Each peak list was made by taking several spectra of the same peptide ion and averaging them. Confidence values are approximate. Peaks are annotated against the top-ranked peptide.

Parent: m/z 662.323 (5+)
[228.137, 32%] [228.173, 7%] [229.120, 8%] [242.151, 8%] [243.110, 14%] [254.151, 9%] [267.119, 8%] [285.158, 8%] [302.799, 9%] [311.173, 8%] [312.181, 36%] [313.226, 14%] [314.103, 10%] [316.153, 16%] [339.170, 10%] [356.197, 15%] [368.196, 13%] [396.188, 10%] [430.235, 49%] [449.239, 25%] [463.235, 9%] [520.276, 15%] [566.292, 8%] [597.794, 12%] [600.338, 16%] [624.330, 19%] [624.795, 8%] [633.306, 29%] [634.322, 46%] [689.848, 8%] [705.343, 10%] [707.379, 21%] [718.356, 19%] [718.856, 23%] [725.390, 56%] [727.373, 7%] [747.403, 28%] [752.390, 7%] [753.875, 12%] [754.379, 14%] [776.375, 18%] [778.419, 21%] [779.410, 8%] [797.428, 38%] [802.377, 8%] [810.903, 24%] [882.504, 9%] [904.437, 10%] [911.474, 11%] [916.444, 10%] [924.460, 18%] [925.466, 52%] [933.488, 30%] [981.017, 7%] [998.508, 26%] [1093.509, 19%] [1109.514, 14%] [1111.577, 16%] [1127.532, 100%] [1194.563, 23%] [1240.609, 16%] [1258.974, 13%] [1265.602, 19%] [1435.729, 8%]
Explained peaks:
312.181 → y2 +HR
449.239 → y3 +H
520.276 → y4 +A
634.322 → y5 +N
747.403 → y6 +L
933.488 → y7 +W
1093.509 → y8 +C(+57.02)
1194.563 → y9 +T
597.794 → y9++
1265.602 → y10 +A
633.306 → y10++
689.848 → y11++ +L
1435.729 → y12 +G
718.356 → y12++
753.875 → y13++ +A
810.903 → y14++ +N
924.460 → y17++ +GGI
981.017 → y18++ +L
916.444 → y7-NH3
624.795 → y10-NH3++
228.137 → int LGG
242.151 → int AGL
243.110 → int NAG
285.158 → int GIN
316.153 → int SDI
356.197 → int GINA
718.856 → y12++ 13C
754.379 → y13++ 13C
Best match: (+100.02)-VLM(+15.99)VGDTAESDILGGINAGLATC(+57.02)WLNAHHR [99%]
Chemical formula: C141H223N41O47S2; Theoretical neutral mass: 3306.5761 Da; Intensity explained: 44%; Backbone bonds with an ion: 15 of 29; From protein: Pyrimidine 5'-nucleotidase YjjG (yjjG, P0A8Y1); Taxon: Escherichia coli

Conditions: The sample material stems from Escherichia coli. MS/MS fragmentation: HCD.